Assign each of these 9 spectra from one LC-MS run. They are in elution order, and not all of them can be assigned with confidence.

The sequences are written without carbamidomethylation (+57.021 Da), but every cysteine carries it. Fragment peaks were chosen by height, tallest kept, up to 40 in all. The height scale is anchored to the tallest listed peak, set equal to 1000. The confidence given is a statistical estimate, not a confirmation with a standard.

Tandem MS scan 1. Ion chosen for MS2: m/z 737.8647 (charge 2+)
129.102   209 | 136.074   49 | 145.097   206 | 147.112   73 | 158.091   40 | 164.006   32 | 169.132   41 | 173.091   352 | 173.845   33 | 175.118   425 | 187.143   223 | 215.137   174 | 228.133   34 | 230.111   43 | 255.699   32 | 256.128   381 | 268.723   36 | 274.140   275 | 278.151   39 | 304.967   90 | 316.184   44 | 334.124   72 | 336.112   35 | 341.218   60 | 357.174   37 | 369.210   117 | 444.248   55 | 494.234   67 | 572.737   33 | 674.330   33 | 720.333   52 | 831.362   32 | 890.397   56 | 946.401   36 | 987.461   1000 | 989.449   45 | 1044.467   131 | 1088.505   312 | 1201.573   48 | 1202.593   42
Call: TATITPSENTHFR
Posterior probability: 99%
Also possible: none
Theoretical neutral mass: 1473.7212 Da | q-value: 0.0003 | Measured neutral mass: 1473.715 Da
Peaks accounted for:
* 145.097 = a2
* 158.091 = y1-17
* 173.091 = b2
* 175.118 = y1
* 187.143 = int TI-28
* 215.137 = int TI
* 256.128 = b3-18
* 274.140 = b3
* 316.184 = int TIT
* 369.210 = b4-18
* 494.234 = y8^2
* 674.330 = y5
* 890.397 = y7
* 987.461 = y8
* 1088.505 = y9

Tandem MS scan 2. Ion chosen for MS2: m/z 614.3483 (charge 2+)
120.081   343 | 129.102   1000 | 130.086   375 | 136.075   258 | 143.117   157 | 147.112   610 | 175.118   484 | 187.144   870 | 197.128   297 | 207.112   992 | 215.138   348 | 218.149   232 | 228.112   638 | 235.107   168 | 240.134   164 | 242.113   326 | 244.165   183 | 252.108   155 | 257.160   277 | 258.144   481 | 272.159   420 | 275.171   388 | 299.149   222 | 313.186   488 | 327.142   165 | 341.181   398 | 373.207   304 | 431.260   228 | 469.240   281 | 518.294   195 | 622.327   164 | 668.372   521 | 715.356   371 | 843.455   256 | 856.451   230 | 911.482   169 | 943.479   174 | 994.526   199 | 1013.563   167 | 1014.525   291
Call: TLGIKGPEDVAK
Posterior probability: 99%
Also possible: none
Theoretical neutral mass: 1226.6871 Da | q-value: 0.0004 | Measured neutral mass: 1226.682 Da
Peaks accounted for:
* 129.102 = y1-18
* 130.086 = y1-17
* 147.112 = y1
* 187.144 = a2
* 197.128 = b2-18
* 215.138 = b2
* 218.149 = y2
* 244.165 = a3
* 272.159 = b3
* 715.356 = y7
* 843.455 = y8
* 911.482 = b9
* 1013.563 = y10

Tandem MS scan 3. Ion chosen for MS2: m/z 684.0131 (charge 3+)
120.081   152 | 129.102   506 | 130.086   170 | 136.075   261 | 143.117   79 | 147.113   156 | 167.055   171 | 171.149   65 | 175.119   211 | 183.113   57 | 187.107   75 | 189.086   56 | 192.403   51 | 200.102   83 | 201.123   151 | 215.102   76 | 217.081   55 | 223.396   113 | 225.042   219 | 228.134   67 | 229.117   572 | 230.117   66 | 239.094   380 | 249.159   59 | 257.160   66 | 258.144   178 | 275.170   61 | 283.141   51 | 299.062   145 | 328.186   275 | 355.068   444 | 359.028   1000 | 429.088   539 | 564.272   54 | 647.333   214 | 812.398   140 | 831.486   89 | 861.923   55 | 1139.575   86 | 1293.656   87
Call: IDVVSENPGQTHFHTIQK
Posterior probability: 90%
Also possible: none
Theoretical neutral mass: 2049.0280 Da | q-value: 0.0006 | Measured neutral mass: 2049.017 Da
Peaks accounted for:
* 120.081 = immonium F
* 129.102 = y1-18
* 130.086 = y1-17
* 147.113 = y1
* 201.123 = a2
* 229.117 = b2
* 257.160 = y2-18
* 258.144 = y2-17
* 275.170 = y2
* 283.141 = int PGQ
* 328.186 = b3
* 647.333 = y11^2
* 812.398 = y14^2
* 861.923 = y15^2
* 1139.575 = y9
* 1293.656 = y11

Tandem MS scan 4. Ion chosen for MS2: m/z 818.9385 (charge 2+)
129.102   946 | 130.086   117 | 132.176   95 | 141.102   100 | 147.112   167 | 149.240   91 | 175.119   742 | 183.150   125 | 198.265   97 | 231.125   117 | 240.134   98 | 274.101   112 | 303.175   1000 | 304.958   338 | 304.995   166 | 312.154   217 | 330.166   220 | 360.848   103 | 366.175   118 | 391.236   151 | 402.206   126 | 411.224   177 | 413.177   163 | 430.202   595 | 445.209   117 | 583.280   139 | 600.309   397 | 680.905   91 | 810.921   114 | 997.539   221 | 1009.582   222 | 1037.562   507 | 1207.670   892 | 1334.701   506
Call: SGERPLGGLAVPAEQR
Posterior probability: 90%
Also possible: none
Theoretical neutral mass: 1635.8693 Da | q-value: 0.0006 | Measured neutral mass: 1635.862 Da
Peaks accounted for:
* 175.119 = y1
* 274.101 = b3
* 303.175 = y2
* 402.206 = a4
* 413.177 = b4-17
* 430.202 = b4
* 583.280 = y5-17
* 600.309 = y5
* 997.539 = y10
* 1037.562 = b11
* 1207.670 = y12
* 1334.701 = b14

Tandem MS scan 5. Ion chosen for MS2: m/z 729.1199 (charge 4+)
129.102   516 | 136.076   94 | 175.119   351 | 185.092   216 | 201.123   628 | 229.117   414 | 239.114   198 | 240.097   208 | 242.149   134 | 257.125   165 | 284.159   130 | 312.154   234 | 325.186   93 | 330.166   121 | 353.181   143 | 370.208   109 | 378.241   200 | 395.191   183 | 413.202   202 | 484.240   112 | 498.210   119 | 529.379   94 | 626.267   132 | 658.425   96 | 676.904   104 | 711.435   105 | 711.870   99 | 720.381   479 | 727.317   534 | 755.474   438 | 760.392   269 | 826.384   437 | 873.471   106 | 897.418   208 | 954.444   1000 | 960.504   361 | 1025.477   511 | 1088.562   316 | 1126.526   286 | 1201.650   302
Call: VYREDETATEETHPVSWKPEIIKR
Posterior probability: 60%
Also possible: none
Measured neutral mass: 2912.450 Da
Peaks accounted for:
* 136.076 = immonium Y
* 175.119 = y1
* 378.241 = y6^2
* 529.379 = y4
* 658.425 = y5
* 676.904 = y11^2
* 755.474 = y6
Probably mixed in: QQIQSIQQSIER (2+, m/z 729.39): b2 257.125, b3 370.208, y6 760.392, y7 873.471, y8 960.504, y9 1088.562, y10 1201.650

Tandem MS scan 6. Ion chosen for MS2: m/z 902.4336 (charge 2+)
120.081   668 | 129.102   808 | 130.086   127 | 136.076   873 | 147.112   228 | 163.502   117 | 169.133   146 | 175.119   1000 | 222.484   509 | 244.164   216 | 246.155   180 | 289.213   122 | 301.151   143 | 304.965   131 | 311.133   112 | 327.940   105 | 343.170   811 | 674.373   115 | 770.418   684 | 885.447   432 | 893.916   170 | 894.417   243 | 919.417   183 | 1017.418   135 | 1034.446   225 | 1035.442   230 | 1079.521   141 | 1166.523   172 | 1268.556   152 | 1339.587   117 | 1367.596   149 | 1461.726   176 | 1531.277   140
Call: RADFLSNDDYAVYVR
Posterior probability: 90%
Also possible: none
Theoretical neutral mass: 1802.8588 Da | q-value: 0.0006 | Measured neutral mass: 1802.853 Da
Peaks accounted for:
* 120.081 = immonium F
* 136.076 = immonium Y
* 175.119 = y1
* 343.170 = b3
* 770.418 = y6
* 885.447 = y7
* 893.916 = p-17^2
* 894.417 = p-17^2+i
* 919.417 = b8
* 1017.418 = b9-17
* 1034.446 = b9
* 1035.442 = b9+i
* 1268.556 = b11
* 1367.596 = b12
* 1461.726 = y12

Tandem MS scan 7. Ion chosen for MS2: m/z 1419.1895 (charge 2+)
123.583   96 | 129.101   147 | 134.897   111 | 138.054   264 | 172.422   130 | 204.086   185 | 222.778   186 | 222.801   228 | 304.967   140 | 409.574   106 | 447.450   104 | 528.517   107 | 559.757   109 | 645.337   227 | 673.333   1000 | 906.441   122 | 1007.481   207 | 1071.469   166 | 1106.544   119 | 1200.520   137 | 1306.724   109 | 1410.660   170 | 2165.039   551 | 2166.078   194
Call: KDGQMLPGEDEPLHALVTANTMENVK
Posterior probability: 90%
Also possible: none
Theoretical neutral mass: 2836.3735 Da | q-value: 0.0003 | Measured neutral mass: 2836.364 Da
Peaks accounted for:
* 129.101 = y1-18
* 645.337 = a6
* 673.333 = b6
* 906.441 = y8
* 1007.481 = y9
* 1071.469 = b10
* 1106.544 = y10
* 1200.520 = b11
* 1410.660 = b13
* 2165.039 = y20

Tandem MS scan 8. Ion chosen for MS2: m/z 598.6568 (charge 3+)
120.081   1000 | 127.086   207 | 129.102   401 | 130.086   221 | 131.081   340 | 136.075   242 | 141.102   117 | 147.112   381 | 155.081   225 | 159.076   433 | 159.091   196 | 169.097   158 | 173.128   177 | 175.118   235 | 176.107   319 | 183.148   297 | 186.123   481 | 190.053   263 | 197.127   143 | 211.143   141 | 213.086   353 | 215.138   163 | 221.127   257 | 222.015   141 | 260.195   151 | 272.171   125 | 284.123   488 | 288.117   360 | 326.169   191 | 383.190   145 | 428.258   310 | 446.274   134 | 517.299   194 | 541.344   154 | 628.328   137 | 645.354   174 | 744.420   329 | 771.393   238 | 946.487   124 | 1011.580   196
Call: SAELPDAVGPIVQLQEK
Posterior probability: 90%
Also possible: none
Theoretical neutral mass: 1792.9571 Da | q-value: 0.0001 | Measured neutral mass: 1792.949 Da
Peaks accounted for:
* 129.102 = y1-18
* 130.086 = y1-17
* 131.081 = a2
* 147.112 = y1
* 159.076 = b2
* 284.123 = int PDA
* 288.117 = b3
* 326.169 = int LPD
* 383.190 = b4-18
* 517.299 = y4
* 628.328 = y5-17
* 645.354 = y5
* 744.420 = y6
* 1011.580 = y9

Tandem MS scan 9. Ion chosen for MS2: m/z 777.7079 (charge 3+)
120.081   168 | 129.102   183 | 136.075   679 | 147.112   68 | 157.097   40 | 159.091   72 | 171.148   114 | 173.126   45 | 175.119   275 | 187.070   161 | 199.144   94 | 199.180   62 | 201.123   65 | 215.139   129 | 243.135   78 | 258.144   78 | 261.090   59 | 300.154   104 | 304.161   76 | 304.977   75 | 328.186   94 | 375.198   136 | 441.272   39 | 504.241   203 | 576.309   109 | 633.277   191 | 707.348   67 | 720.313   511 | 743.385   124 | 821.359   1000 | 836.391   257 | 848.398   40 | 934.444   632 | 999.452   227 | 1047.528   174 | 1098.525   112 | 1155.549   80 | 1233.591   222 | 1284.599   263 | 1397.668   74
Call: KNSFVMEYVGEIITSEEAER
Posterior probability: 99%
Also possible: none
Theoretical neutral mass: 2330.1100 Da | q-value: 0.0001 | Measured neutral mass: 2330.102 Da
Peaks accounted for:
* 120.081 = immonium F
* 129.102 = int VG-28
* 136.075 = immonium Y
* 157.097 = int VG
* 175.119 = y1
* 187.070 = int GE
* 215.139 = int IT
* 243.135 = int EI
* 261.090 = int ME
* 300.154 = int GEI
* 304.161 = y2
* 375.198 = y3
* 504.241 = y4
* 576.309 = b5
* 633.277 = y5
* 707.348 = b6
* 720.313 = y6
* 821.359 = y7
* 836.391 = b7
* 934.444 = y8
* 999.452 = b8
* 1047.528 = y9
* 1098.525 = b9
* 1155.549 = b10
* 1233.591 = y11
* 1284.599 = b11
* 1397.668 = b12

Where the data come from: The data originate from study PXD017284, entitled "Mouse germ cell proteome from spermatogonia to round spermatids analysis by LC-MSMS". Taxon: Mus musculus. Conditions of this sample: material: male germ cells; fraction: fraction 2. Proteins were proteolysed with trypsin. Spectra were recorded on Q Exactive HF using HCD fragmentation.